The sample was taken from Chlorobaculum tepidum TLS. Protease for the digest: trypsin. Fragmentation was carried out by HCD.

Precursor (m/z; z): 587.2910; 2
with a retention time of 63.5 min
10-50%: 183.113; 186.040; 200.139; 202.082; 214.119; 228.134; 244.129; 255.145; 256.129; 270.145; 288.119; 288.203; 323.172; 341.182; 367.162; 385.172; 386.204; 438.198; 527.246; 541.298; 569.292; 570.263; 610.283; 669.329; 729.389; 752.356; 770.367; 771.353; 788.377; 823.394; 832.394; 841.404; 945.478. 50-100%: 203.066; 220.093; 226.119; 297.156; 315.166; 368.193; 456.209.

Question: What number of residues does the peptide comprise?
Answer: The peptide has 13 residues.

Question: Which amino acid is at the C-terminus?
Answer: S, serine.

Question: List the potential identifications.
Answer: AAATAPASEALNS, 99%

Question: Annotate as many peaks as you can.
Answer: 297.156 = b4-18, 456.209 = PASEA internal, 203.066 = y2-17, 220.093 = y2, 226.119 = AAT-18 internal, 368.193 = b5-18, 315.166 = b4, 202.082 = y2-18, 385.172 = PASE internal, 569.292 = PASEAL internal, 214.119 = b3, 823.394 = b10-18, 788.377 = y8, 288.119 = ASE internal, 752.356 = b9-18, 770.367 = b9, 228.134 = LN internal, 386.204 = b5, 244.129 = AAT internal, 256.129 = PAS internal, 771.353 = y8-17, 200.139 = LN-28 internal, 841.404 = b10, 341.182 = ATAP internal, 270.145 = TAP internal

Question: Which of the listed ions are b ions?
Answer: b3, b4, b5, b9 and b10.

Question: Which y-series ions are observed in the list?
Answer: y2 and y8.